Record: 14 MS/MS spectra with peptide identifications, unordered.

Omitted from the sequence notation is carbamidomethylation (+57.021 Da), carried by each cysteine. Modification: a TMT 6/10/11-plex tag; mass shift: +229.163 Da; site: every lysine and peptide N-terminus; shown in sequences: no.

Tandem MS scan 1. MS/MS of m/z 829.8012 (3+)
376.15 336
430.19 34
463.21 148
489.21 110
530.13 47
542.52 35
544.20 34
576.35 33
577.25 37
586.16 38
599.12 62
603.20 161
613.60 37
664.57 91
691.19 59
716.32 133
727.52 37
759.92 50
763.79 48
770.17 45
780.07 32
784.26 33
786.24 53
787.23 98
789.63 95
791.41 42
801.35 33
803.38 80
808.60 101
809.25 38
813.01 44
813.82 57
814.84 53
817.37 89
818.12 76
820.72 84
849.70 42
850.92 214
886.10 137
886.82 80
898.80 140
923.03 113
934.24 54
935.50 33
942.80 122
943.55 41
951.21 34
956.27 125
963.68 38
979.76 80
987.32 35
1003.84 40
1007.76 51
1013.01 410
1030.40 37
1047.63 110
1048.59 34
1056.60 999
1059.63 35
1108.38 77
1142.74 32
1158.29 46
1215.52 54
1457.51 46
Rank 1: LSPQMTQSLLENEALNLK 0.99
Peak assignments:
376.15	y1
489.21	y2
603.20	y3
716.32	y4
787.23	y5
1030.40	y7
430.19	b2
1215.52	b9
664.57	b10^2
1457.51	b11
850.92	b13^2
886.10	b14^2
942.80	b15^2
1056.60	b17^2
1047.63	b17-18^2

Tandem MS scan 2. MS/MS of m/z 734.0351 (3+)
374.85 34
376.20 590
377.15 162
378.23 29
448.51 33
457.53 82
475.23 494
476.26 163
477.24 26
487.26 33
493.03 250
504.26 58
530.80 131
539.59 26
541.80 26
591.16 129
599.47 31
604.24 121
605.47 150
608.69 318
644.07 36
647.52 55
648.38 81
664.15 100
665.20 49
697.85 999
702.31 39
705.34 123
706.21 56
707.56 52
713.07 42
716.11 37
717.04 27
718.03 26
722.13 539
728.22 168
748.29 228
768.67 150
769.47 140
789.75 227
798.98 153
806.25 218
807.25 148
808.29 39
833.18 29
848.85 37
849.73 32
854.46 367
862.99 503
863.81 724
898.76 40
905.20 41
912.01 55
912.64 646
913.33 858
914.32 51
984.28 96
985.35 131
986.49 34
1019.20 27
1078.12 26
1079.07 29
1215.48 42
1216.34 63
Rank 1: NASSIMSSAMQQACQK 0.99
Peak assignments:
376.20	y1
664.15	y3
806.25	y12^2
702.31	b5
605.47	b10^2
768.67	b13^2
848.85	b14^2
913.33	b15^2
530.80	b9-18^2
728.22	precursor-18^3
377.15	y1+i
665.20	y3+i

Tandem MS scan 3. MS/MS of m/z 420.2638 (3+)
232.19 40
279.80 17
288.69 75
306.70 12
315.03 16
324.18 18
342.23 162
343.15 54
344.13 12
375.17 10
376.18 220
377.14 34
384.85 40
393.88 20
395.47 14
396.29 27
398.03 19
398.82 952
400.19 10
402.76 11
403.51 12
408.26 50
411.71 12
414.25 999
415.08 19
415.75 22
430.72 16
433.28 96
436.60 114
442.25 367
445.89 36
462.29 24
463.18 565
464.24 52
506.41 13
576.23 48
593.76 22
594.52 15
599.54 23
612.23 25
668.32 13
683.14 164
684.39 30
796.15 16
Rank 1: LPDQLSK 0.90
Peak assignments:
376.18	y1
463.18	y2
232.19	y2^2
576.23	y3
288.69	y3^2
343.15	b1
683.14	b4
342.23	b4^2
398.82	b5^2
442.25	b6^2
433.28	b6-18^2
414.25	precursor-18^3
377.14	y1+i
464.24	y2+i

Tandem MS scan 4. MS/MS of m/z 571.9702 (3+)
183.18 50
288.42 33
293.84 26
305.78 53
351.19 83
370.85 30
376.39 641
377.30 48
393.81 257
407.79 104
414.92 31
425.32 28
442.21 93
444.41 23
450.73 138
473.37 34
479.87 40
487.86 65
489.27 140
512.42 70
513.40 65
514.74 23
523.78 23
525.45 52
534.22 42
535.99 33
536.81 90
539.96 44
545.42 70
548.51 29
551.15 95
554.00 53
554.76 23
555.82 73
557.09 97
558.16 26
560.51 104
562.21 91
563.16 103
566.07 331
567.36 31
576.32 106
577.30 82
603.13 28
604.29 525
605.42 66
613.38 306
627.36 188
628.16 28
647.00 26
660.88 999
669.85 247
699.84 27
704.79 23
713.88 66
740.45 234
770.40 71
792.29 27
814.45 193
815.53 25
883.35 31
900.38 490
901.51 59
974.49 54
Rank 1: ITCPICIDSHIR 0.99
Peak assignments:
425.32	y3
512.42	y4
627.36	y5
740.45	y6
900.38	y7
450.73	y7^2
555.82	y9^2
444.41	b2
604.29	b3
351.19	b4^2
814.45	b5
407.79	b5^2
974.49	b6
487.86	b6^2
713.88	b10^2
770.40	b11^2
883.35	y7-17
576.32	a3
442.21	y7-17^2 or y7-18^2
566.07	precursor-18^3
605.42	b3+i
815.53	b5+i
901.51	y7+i

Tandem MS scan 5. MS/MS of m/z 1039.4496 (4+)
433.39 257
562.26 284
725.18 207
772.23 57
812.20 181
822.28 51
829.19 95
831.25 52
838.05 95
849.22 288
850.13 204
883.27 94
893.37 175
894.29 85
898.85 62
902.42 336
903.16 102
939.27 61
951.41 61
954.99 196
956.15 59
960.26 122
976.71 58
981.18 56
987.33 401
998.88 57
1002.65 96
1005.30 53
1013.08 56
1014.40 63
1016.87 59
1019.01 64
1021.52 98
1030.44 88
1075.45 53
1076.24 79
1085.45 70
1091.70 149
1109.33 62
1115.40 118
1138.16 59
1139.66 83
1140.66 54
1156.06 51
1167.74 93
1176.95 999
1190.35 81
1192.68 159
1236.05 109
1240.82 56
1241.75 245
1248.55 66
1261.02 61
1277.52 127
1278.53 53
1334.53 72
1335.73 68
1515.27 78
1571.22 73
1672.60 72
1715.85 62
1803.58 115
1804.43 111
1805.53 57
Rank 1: VTDCGSPEDSGPQDEPSYCNSEDSGQLMASYEGK 0.90
Peak assignments:
433.39	y2
562.26	y3
725.18	y4
812.20	y5
883.27	y6
1014.40	y7
822.28	y13^2
1002.65	y16^2
1176.95	y19^2
1240.82	y20^2
849.22	b6
1190.35	b9
1277.52	b10
1334.53	b11
1803.58	b15
902.42	b15^2
1156.06	b19^2
1571.22	b27^2
1715.85	b30^2
1109.33	y8-18
831.25	b6-18
1278.53	b10+i
1804.43	b15+i

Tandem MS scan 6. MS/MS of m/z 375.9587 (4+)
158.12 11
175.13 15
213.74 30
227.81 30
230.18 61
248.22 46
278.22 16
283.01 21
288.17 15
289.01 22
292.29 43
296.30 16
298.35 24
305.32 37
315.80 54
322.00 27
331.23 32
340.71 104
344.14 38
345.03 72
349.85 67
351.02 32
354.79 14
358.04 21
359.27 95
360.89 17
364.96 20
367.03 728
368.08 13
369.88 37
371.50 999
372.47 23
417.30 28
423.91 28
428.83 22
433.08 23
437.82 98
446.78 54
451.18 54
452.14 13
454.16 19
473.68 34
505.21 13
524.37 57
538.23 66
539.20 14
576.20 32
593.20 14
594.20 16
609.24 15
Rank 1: SHTLSHASYLR 0.99
Peak assignments:
451.18	y3
538.23	y4
305.32	y5^2
417.30	y7^2
524.37	y9^2
446.78	b6^2
437.82	b6-18^2
371.50	precursor-18^4
452.14	y3+i
539.20	y4+i

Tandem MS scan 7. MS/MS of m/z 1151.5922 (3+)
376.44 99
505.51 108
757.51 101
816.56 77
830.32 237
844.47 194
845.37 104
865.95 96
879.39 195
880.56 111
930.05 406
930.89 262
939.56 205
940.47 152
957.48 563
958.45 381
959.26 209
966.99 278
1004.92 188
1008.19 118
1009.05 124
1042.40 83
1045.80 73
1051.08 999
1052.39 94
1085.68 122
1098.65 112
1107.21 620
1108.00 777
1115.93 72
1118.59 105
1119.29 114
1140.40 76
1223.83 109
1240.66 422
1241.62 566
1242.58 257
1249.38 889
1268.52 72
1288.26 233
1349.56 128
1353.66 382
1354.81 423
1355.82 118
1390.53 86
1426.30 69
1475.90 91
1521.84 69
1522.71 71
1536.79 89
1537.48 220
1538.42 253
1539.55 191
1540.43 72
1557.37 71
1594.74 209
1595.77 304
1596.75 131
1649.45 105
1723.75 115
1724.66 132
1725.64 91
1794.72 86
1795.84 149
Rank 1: LASGAQSIPADIPAHAEGPSSEEEGFAVEK 0.90
Peak assignments:
879.39	y6
1594.74	y13
1723.75	y14
1794.72	y15
1107.21	y19^2
757.51	b6
844.47	b7
957.48	b8
1240.66	b11
1521.84	b14
830.32	b15^2
865.95	b16^2
930.05	b17^2
939.56	b8-18
816.56	a7
1353.66	y10 or b12
845.37	b7+i
880.56	y6+i
1522.71	b14+i
1724.66	y14+i

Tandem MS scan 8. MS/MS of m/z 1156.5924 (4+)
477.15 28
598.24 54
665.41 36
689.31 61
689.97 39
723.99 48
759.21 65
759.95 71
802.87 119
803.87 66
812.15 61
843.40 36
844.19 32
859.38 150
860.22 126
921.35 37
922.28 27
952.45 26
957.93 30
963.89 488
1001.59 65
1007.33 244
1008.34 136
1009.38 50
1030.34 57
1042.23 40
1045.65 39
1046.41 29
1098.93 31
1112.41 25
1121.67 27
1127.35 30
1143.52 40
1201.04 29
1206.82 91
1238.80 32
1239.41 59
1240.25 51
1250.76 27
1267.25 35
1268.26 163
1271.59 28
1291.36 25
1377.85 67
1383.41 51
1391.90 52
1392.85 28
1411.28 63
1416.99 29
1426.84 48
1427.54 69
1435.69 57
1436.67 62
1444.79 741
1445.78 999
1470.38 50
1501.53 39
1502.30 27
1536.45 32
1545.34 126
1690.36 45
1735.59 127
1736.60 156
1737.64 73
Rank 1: WVLDTYPWSSASLPQEGPALLQLRPEDVGYEACTSTK 0.90
Peak assignments:
477.15	y2
665.41	y4
843.40	y13^2
921.35	y14^2
1444.79	y24^2
963.89	y24^3
1735.59	b13
802.87	b12-18^2
1007.33	b6 or y7-18
1736.60	b13+i

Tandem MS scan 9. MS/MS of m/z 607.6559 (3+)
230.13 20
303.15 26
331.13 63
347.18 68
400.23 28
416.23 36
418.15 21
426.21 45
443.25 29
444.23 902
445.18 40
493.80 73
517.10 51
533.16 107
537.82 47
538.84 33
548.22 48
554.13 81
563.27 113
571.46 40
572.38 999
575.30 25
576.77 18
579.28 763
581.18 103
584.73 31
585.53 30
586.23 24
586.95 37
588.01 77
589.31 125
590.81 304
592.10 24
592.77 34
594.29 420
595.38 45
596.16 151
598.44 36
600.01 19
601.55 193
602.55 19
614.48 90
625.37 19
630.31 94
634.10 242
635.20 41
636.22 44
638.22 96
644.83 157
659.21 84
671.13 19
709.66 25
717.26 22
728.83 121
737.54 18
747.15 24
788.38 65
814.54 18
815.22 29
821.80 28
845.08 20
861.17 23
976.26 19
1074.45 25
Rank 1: GVMLSQDNITWTAR 0.90
Peak assignments:
347.18	y3
533.16	y4
634.10	y5
596.16	y10^2
517.10	b3
630.31	b4
717.26	b5
1074.45	b8
537.82	b8^2
594.29	b9^2
644.83	b10^2
788.38	b12^2
728.83	b11-18^2
601.55	precursor-18^3
635.20	y5+i

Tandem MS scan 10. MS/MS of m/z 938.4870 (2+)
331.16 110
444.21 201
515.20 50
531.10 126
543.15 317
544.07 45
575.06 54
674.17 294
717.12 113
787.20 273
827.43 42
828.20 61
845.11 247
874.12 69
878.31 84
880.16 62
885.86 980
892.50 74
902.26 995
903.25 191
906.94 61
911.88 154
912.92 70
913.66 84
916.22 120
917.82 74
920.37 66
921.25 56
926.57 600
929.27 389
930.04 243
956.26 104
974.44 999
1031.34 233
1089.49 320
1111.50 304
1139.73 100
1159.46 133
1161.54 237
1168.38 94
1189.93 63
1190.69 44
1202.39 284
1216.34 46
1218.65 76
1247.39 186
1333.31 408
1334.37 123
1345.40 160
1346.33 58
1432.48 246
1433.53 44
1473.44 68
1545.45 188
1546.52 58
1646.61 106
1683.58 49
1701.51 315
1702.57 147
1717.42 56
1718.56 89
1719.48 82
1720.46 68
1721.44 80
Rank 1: TLVMLDEQGEQLDR 0.99
Peak assignments:
531.10	y4
717.12	y6
845.11	y7
974.44	y8
1089.49	y9
1202.39	y10
1333.31	y11
1432.48	y12
1545.45	y13
331.16	b1
444.21	b2
543.15	b3
674.17	b4
787.20	b5
902.26	b6
1031.34	b7
1159.46	b8
1216.34	b9
1345.40	b10
1473.44	b11
1701.51	b13
828.20	y7-17
956.26	y8-18
1683.58	b13-18
515.20	a3
874.12	a6
929.27	precursor-18^2
544.07	b3+i
903.25	b6+i
1334.37	y11+i
1346.33	b10+i
1433.53	y12+i
1546.52	y13+i
1702.57	b13+i

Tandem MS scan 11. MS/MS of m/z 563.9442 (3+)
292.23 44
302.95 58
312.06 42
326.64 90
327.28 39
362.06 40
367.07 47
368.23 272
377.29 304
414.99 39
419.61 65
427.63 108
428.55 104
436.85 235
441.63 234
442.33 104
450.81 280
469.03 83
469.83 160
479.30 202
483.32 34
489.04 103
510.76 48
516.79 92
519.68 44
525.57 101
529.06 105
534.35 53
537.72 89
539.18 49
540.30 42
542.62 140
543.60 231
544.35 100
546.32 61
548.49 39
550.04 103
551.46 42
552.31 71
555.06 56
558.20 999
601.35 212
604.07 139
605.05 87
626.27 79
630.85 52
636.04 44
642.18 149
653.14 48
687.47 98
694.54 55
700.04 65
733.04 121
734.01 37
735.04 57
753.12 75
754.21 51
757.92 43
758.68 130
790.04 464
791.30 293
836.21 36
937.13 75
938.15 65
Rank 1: HLGDTFGEDWQR 0.99
Peak assignments:
302.95	y2
489.04	y3
604.07	y4
733.04	y5
790.04	y6
937.13	y7
469.03	y7^2
519.68	y8^2
367.07	b1
326.64	b4^2
753.12	b5
377.29	b5^2
450.81	b6^2
479.30	b7^2
543.60	b8^2
601.35	b9^2
758.68	b11^2
441.63	b6-18^2
734.01	y5+i

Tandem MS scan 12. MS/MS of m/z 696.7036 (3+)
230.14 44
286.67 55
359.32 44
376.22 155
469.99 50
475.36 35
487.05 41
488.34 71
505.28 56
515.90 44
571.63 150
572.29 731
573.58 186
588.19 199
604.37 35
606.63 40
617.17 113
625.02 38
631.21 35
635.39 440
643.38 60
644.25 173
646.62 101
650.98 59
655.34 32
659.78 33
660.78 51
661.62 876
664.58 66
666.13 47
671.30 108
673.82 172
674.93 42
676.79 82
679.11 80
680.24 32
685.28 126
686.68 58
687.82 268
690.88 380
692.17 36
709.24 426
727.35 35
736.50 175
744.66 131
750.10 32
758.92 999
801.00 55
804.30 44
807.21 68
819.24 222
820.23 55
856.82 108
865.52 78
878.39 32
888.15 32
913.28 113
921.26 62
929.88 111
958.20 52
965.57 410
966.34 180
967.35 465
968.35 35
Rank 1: EEESDRAEGNAVPVK 0.99
Peak assignments:
376.22	y1
475.36	y2
572.29	y3
671.30	y4
635.39	y10^2
736.50	y12^2
801.00	y13^2
865.52	y14^2
617.17	b3
819.24	b5
588.19	b8^2
673.82	b10^2
709.24	b11^2
758.92	b12^2
690.88	precursor-18^3
820.23	b5+i

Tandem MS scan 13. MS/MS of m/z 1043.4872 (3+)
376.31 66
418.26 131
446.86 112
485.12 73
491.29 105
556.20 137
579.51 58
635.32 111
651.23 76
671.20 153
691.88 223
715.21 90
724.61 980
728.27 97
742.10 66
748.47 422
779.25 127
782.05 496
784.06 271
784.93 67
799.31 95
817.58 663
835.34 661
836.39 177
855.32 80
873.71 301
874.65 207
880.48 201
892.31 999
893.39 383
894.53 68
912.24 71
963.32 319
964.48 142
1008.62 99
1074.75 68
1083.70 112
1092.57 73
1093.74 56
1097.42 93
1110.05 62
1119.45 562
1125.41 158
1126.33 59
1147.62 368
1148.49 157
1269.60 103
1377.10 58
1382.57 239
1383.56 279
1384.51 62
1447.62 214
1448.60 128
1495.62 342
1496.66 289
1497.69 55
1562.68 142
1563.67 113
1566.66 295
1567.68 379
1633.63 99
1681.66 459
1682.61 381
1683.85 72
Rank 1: SFDSLTGCGDIIADPEEEAGPSCDK 0.99
Peak assignments:
376.31	y1
491.29	y2
651.23	y3
835.34	y5
418.26	y5^2
892.31	y6
446.86	y6^2
963.32	y7
1092.57	y8
1447.62	y11
1562.68	y12
782.05	y12^2
1633.63	y13
817.58	y13^2
873.71	y14^2
1125.41	y19^2
779.25	b5
880.48	b6
1097.42	b8
1269.60	b10
635.32	b10^2
1382.57	b11
691.88	b11^2
1495.62	b12
748.47	b12^2
1566.66	b13
784.06	b13^2
1681.66	b14
1083.70	b18^2
1119.45	b19^2
1147.62	b20^2
1377.10	b24^2
1110.05	b19-18^2
836.39	y5+i
893.39	y6+i
964.48	y7+i
1093.74	y8+i
1448.60	y11+i
1496.66	b12+i
1563.67	y12+i
1682.61	b14+i

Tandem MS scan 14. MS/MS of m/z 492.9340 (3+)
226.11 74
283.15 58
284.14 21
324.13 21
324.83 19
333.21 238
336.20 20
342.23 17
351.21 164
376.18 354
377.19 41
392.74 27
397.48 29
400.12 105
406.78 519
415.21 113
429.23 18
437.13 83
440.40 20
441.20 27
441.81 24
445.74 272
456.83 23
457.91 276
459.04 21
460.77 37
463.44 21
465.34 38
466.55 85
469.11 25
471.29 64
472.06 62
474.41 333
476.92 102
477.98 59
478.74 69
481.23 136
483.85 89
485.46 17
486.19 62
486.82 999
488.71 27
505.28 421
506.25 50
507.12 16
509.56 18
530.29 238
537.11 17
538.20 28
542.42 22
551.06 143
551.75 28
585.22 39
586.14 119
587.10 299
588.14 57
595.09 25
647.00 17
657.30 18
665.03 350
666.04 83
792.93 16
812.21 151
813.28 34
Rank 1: TAGAGPQCEK 0.99
Peak assignments:
376.18	y1
505.28	y2
665.03	y3
333.21	y3^2
445.74	y5^2
474.41	y6^2
538.20	y8^2
530.29	b4
587.10	b5
812.21	b7
406.78	b7^2
551.06	b9^2
441.20	b3-18
377.19	y1+i
506.25	y2+i
588.14	b5+i
666.04	y3+i
813.28	b7+i

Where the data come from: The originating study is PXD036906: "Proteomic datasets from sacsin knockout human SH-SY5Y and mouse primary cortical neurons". Organism of origin: Mus musculus. Proteins were subjected to digestion with trypsin. Precursor fragmentation: CID. Fragment masses are of low resolution, good to about 0.5 m/z.